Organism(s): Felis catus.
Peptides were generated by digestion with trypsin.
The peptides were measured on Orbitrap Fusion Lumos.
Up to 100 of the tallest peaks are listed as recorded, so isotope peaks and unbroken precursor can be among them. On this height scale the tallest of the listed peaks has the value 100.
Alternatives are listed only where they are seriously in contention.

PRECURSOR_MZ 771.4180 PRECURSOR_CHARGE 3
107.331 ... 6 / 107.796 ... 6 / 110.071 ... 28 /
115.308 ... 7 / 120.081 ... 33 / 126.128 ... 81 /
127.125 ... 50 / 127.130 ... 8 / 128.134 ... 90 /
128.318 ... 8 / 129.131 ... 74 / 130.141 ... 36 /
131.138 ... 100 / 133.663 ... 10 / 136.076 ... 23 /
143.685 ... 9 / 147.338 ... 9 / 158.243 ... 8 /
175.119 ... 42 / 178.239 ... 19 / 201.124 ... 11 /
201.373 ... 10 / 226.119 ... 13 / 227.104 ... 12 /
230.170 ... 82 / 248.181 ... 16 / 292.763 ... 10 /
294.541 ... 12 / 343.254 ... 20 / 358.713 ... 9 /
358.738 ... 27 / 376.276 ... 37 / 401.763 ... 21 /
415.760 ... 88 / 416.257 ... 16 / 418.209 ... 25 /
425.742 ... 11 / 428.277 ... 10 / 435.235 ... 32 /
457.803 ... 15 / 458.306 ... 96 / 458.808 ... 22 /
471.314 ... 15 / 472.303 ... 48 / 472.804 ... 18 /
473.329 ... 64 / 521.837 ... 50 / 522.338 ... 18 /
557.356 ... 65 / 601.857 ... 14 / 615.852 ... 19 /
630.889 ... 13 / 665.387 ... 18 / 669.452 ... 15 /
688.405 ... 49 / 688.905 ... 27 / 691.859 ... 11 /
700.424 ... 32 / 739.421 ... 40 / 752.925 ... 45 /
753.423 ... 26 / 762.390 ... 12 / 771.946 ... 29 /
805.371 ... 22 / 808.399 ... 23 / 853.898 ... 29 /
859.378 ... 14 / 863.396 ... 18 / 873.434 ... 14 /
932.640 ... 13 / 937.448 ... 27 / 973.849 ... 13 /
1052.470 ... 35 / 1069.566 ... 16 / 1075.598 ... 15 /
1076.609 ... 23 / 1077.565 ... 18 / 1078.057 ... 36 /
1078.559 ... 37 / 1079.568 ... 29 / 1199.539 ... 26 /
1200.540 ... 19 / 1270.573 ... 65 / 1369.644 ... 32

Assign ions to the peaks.
175.119 [y1+] | 435.235 [y3+] | 808.399 [y6+] | 937.448 [y7+] | 1052.470 [y8+] | 1199.539 [y9+] | 1270.573 [y10+] | 1369.644 [y11+] | 358.738 [b2++] | 415.760 [b3++] | 472.303 [b4++] | 521.837 [b5++] | 557.356 [b6++] | 630.889 [b7++] | 688.405 [b8++] | 752.925 [b9++] | 1069.566 [b14++] | 418.209 [y3-NH3+] | 227.104 [int. EP] | 120.081 [imm. F] | 136.076 [imm. Y] | 230.170 [whole tag] | 126.128 [tag reporter] | 127.125 [tag reporter] | 127.130 [tag reporter] | 128.134 [tag reporter] | 129.131 [tag reporter] | 130.141 [tag reporter] | 131.138 [tag reporter] | 472.804 [b4++ isotope] | 522.338 [b5++ isotope] | 688.905 [b8++ isotope] | 753.423 [b9++ isotope] | 1200.540 [y9+ isotope]

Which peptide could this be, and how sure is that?
[+229.1629]-K[+229.1629]ENIVAFDEMIEPYR
Est. probability: 0.99

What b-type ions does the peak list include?
b2, b3, b4, b5, b6, b7, b8, b9 and b14.

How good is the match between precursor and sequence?
The error is +1.5 ppm relative to the theoretical m/z of 771.4169.